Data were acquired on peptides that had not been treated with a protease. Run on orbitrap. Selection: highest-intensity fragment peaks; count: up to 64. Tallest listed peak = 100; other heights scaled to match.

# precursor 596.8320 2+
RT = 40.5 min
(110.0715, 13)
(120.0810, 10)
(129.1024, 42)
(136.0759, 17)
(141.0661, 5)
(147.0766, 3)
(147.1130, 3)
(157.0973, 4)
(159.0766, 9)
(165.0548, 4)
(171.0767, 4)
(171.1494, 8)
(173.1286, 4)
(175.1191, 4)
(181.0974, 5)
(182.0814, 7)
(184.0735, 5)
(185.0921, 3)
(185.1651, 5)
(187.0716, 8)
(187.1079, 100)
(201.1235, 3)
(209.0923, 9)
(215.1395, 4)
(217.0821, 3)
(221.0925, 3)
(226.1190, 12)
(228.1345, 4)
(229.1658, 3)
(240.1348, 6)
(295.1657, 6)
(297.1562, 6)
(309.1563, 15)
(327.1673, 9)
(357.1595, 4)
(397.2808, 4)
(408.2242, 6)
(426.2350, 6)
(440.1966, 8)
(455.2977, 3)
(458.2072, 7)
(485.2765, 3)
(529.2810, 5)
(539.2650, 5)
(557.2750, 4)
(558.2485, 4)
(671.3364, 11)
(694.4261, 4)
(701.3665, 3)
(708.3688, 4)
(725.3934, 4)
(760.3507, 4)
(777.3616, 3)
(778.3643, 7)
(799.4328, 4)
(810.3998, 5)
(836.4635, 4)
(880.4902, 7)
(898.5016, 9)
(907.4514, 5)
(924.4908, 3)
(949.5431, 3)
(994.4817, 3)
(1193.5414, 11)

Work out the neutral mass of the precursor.
With 1.00728 as the proton mass, (m/z − 1.00728) × 2 = 1191.649 Da.

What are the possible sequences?
GEEKNLKVLY (confidence 0.99)

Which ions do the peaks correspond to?
y1 182.0814; y2 295.1657; b2 187.0716; b5 558.2485; b6 671.3364; b7 799.4328; b8 898.5016; b6-H2O(2+) 327.1673; b8-H2O 880.4902; a2 159.0766; imm(Y) 136.0759

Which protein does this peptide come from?
DnaJ homolog subfamily C member 11 (DNAJC11, Q9NVH1), residues 520 to 529.